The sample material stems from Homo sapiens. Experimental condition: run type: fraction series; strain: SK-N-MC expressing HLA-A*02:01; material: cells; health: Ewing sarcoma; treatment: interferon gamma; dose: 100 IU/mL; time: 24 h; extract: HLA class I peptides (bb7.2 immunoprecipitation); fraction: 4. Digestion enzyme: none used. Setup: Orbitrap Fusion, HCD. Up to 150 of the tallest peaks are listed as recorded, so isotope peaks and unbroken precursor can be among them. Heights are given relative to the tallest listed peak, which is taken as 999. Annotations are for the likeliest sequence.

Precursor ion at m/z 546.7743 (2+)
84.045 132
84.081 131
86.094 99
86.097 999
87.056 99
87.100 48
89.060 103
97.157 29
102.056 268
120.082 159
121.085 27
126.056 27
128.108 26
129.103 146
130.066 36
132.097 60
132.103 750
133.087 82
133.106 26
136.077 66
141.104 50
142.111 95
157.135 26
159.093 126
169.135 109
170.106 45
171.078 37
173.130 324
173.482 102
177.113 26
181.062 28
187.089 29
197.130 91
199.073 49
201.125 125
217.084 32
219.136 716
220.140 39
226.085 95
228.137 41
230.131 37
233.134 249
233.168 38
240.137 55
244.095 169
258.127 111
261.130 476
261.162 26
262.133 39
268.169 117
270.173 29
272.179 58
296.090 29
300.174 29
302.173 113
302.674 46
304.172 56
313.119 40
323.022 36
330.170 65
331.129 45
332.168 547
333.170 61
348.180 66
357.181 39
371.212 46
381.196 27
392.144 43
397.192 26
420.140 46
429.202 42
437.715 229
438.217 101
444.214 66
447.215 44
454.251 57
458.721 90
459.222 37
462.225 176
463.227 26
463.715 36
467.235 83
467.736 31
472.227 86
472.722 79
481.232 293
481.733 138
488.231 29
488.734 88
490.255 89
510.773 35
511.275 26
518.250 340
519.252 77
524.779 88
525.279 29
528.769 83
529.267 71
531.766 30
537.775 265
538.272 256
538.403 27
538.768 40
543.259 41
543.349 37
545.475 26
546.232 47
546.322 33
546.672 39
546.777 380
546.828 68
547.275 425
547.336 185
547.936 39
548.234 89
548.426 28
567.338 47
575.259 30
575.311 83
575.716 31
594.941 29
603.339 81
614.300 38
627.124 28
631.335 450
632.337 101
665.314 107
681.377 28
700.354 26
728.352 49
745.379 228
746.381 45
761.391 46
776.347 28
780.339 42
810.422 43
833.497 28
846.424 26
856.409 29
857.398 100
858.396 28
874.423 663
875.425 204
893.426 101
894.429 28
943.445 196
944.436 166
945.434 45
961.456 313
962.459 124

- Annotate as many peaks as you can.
  132.103 is y_1 +L, 219.136 is y_2 +S, 348.180 is y_3 +E, 462.225 is y_4 +N, 575.311 is y_5 +I, 761.391 is y_6 +W, 261.130 is b_2 +M(ox)L, 332.168 is b_3 +A, 518.250 is b_4 +W, 631.335 is b_5 +I, 745.379 is b_6 +N, 874.423 is b_7 +E, 961.456 is b_8 +S, 201.125 is y_2-H2O, 330.170 is y_3-H2O, 444.214 is y_4-H2O, 197.130 is b_2-CH4SO, 268.169 is b_3-CH4SO, 454.251 is b_4-CH4SO, 567.338 is b_5-CH4SO, 681.377 is b_6-CH4SO, 728.352 is b_6-NH3, 810.422 is b_7-CH4SO, 856.409 is b_7-H2O, 857.398 is b_7-NH3, 943.445 is b_8-H2O, 944.436 is b_8-NH3, 233.134 is a_2, 304.172 is a_3, 490.255 is a_4, 603.339 is a_5, 846.424 is a_7, 537.775 is prec-H2O++, 546.777 is prec++, 199.073 is ES-H2O internal, 217.084 is ES internal, 226.085 is NE-H2O internal, 228.137 is IN internal, 230.131 is AW-CO internal, 244.095 is NE internal, 258.127 is AW internal, 272.179 is WI-CO internal, 300.174 is WI internal, 313.119 is NES-H2O internal, 331.129 is NES internal, 357.181 is INE internal, 371.212 is LAW internal, 543.259 is WINE internal, 84.045 is immonium E-H2O, 86.097 is immonium L/I, 87.056 is immonium N, 102.056 is immonium E, 159.093 is immonium W, 87.100 is immonium L/I 13C, 133.106 is y_1 13C, 220.140 is y_2 13C, 262.133 is b_2 13C, 333.170 is b_3 13C, 463.227 is y_4 13C, 519.252 is b_4 13C, 538.272 is prec-H2O++ 13C, 547.275 is prec++ 13C, 632.337 is b_5 13C, 746.381 is b_6 13C, 858.396 is b_7-NH3 13C, 875.425 is b_7 13C, 945.434 is b_8-NH3 13C, 962.459 is b_8 13C

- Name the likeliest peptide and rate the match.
  1. M(ox)LAWINESL | 99%

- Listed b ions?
  b2, b3, b4, b5, b6, b7 and b8.

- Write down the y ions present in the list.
  y1, y2, y3, y4, y5 and y6.